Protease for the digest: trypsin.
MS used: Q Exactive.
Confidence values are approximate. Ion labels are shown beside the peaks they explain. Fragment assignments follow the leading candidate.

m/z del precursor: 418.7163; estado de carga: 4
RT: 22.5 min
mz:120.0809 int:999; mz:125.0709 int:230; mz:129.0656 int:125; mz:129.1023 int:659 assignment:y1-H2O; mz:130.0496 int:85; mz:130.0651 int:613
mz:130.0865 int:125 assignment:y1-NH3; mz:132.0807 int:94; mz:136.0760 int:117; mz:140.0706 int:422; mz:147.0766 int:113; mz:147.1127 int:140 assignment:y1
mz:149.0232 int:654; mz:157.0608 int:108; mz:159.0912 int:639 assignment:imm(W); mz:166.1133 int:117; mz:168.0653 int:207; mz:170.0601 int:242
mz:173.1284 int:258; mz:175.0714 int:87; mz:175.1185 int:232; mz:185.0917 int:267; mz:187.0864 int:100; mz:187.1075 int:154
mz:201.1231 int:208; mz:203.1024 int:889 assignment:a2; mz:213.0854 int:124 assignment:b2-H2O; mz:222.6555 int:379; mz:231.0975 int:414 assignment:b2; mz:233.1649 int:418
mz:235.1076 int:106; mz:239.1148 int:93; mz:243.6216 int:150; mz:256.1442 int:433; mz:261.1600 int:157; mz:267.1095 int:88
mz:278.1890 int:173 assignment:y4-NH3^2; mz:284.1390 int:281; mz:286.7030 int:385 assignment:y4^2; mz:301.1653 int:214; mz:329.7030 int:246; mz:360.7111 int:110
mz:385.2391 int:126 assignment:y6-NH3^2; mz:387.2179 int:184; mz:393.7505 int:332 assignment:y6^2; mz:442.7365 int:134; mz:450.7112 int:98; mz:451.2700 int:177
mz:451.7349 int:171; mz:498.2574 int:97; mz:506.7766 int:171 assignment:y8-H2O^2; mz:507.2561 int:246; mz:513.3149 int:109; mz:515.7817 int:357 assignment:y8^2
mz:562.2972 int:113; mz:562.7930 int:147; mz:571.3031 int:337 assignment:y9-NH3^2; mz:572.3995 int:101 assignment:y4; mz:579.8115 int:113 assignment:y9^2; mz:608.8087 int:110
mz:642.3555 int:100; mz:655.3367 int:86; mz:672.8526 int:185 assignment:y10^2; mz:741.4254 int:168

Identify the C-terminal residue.
Lysine, i.e. K.

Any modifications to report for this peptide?
No, none to report.

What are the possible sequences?
TEPWQEDVDRRLK (0.99)

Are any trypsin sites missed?
2 missed, following R10 and R11.

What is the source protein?
Pyruvate kinase (CC77DRAFT_60210, A0A177E495, Alternaria alternata), residues 474 to 486; number of other genes with the same peptide: 1.

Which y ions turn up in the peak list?
y1, y4, y6, y8, y9 and y10.

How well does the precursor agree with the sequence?
Computed m/z 418.7167, giving -0.9 ppm error.